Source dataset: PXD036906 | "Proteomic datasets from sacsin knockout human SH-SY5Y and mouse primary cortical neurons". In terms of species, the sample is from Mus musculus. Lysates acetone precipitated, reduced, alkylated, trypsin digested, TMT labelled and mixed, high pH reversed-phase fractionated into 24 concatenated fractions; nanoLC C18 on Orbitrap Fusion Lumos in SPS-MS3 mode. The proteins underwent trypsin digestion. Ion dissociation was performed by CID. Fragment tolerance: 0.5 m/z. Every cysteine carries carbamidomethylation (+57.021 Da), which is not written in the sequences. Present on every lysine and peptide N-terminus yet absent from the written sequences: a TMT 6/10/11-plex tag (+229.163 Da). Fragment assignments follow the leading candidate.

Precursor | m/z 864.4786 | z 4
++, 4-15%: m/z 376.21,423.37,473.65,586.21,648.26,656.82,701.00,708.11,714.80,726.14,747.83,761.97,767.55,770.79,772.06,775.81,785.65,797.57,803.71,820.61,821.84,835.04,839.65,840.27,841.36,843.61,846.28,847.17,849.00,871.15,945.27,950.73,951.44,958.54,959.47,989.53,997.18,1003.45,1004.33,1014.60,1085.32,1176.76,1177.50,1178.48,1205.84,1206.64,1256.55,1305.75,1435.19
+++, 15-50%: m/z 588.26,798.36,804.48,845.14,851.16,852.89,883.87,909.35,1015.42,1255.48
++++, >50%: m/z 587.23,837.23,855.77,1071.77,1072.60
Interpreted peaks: y1+ 376.21, y3+ 587.23, y4+ 701.00, y6+ 845.14, y7++ 473.65, y11++ 656.82, b16++ 1015.42, b17++ 1071.77, b19++ 1177.50, b20++ 1205.84, b21++ 1255.48, b22++ 1305.75, b25++ 1435.19, y9-NH3+ 1085.32, b15++ or b6+ 958.54, y3+ iso1 588.26, y6+ iso1 846.28
Best match: MALNLWPVPHGLEDLLNPIGVTGSNPNK
Estimated confidence: 90%
Calculated mass: 3453.8848 Da | Mass error: +0.1 ppm | Share of listed intensity explained: 36% | Cleavages seen: 9 of 27 | Protein: Phosphatidylinositol 4,5-bisphosphate 3-kinase catalytic subunit alpha isoform (Pik3ca, P42337) | Position in protein: 441-468 | Neutral mass: 3453.885 Da